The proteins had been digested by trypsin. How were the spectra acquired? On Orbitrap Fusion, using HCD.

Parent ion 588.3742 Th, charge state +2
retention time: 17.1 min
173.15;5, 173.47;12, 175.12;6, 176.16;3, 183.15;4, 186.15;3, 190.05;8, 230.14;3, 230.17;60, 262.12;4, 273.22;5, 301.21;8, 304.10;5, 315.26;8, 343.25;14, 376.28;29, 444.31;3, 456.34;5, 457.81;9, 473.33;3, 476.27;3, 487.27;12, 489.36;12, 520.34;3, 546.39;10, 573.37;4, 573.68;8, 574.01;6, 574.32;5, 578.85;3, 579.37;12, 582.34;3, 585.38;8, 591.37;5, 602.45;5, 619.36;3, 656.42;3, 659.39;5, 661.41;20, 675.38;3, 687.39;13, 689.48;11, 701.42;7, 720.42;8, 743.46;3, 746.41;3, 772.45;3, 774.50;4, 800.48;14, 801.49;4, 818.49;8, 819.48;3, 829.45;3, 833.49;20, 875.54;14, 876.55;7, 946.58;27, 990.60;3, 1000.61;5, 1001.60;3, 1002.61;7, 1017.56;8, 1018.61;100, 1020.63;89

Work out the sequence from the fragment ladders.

Charge 2+ and m/z 588.3742 put the neutral mass of the precursor at 1174.734 Da.

Start at 19.018 (water plus a proton) and follow the y series from the C-terminus:
y1 376.28: +357.26 = K(+229.16)
y3 520.34: +144.06 = possibly G + S
y4 591.37: +71.03 = A
y5 720.42: +129.05 = E
y6 833.49: +113.07 = L/I
Intact peptide (MH+) less the final y ion: 342.25 = L/I with the terminal +229.16

b ions in order from the N-terminus, measured from a proton (1.007):
b1 343.25: +342.24 = L/I with the terminal +229.16
b2 456.34: +113.09 = L/I
b3 585.38: +129.04 = E
b4 656.42: +71.04 = A
b5 743.46: +87.04 = S
b6 800.48: +57.02 = G
From the last b ion to the whole peptide (MH+, less water): 357.25 = K(+229.16)

(tmt)-LLEASGK(tmt) matches; calculated mass 1174.733 Da. The steps do not tell L from I, so the letters chosen there are not shown by the ladders.

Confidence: secure
Annotated peaks:
230.17,tag ion
315.26,a1
343.25,b1
376.28,y1
456.34,b2
520.34,y3
573.37,y4-H2O
579.37,precursor-H2O(2+)
585.38,b3
591.37,y4
656.42,b4
720.42,y5
743.46,b5
800.48,b6
833.49,y6